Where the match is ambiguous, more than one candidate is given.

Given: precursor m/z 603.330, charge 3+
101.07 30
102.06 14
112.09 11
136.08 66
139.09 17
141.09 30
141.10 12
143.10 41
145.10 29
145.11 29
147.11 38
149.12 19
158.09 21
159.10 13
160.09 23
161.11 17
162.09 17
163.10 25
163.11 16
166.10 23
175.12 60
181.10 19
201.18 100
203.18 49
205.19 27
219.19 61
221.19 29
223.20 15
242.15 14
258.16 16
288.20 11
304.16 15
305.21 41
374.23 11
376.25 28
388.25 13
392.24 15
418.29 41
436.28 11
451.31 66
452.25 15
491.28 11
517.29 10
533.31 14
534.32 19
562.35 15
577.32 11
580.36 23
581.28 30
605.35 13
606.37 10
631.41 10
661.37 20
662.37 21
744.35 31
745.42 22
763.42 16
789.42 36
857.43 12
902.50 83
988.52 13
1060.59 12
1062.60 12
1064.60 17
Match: (itraq8)-M(ox)EYLQATAEK(itraq8), probability 0.98
Molecular formula: C65[13C]14H130N18[15N]2O25S; Monoisotopic mass: 1806.9647 Da; Explained intensity: 22%; Bond coverage: 6 of 9; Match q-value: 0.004; From protein: DUF427 domain-containing protein (MAE_06620, B0JPH3); Residues the ladder does not order: Q5-A8
Fragment ions:
101.07,Imm-Q
102.06,Imm-E
136.08,Imm-Y
305.21,whole tag
451.31,y1
452.25,b1
517.29,b2-CH4SO
562.35,y2-H2O
580.36,y2
581.28,b2
744.35,b3
857.43,b4

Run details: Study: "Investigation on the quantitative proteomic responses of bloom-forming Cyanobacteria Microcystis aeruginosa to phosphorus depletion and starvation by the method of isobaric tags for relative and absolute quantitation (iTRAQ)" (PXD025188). The sample under study is from Microcystis aeruginosa. Conditions of this sample: strain: FACHB-905; material: cells; medium: BG-11 with varied phosphorus; time: 7 days; mixed conditions: phosphorus 5.4 mg/L (2 replicates), 0.054 mg/L (3 replicates), 0 mg/L (3 replicates); fraction: SCX fraction 6. The proteins were cleaved with trypsin. Spectra were recorded on Q Exactive HF using HCD fragmentation.